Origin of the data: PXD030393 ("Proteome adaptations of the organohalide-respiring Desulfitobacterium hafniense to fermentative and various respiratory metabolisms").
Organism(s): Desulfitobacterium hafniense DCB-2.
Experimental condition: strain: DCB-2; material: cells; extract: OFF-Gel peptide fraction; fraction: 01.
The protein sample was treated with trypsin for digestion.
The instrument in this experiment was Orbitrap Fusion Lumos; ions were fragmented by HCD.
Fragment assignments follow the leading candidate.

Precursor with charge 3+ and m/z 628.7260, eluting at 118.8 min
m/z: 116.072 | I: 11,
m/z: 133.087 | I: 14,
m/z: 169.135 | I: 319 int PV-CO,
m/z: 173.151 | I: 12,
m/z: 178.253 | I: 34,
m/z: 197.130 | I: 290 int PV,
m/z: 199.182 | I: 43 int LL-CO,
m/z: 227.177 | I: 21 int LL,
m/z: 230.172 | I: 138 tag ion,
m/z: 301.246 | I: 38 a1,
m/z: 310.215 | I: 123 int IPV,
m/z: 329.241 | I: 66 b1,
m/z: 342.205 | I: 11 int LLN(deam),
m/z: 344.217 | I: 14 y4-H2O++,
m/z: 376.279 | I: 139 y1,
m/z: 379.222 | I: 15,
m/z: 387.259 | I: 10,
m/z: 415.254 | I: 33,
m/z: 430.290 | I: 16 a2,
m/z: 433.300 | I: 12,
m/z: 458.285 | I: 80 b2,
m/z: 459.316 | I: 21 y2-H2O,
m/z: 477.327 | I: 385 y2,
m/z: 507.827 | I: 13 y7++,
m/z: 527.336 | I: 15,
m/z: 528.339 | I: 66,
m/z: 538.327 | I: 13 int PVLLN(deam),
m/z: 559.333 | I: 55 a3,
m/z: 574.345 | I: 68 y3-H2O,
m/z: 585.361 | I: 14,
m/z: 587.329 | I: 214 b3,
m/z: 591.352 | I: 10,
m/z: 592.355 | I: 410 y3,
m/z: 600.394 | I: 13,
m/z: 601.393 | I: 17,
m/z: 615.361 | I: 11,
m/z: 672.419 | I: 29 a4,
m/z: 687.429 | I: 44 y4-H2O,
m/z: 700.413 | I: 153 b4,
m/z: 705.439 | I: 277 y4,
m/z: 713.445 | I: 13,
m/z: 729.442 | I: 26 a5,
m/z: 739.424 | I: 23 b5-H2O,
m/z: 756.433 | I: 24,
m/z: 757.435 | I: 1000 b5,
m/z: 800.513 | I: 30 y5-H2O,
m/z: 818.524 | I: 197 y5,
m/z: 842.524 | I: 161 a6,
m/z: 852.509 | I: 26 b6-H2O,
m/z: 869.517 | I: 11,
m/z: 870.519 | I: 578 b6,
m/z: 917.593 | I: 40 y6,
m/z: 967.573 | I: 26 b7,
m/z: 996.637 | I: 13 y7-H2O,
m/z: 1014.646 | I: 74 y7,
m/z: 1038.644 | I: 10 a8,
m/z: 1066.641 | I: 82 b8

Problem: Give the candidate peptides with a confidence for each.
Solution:
- (tmt)-VEELGIPVLLN(deam)TK(tmt) (confident)

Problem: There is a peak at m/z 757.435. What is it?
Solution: At m/z 757.435 the ion is b5, which denotes the first 5 residues (VEELG), charge 1+.

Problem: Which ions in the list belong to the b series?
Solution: b1, b2, b3, b4, b5, b6, b7 and b8.

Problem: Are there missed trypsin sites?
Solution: Missed cleavages: none.

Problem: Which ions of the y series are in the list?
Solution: y1, y2, y3, y4, y5, y6 and y7.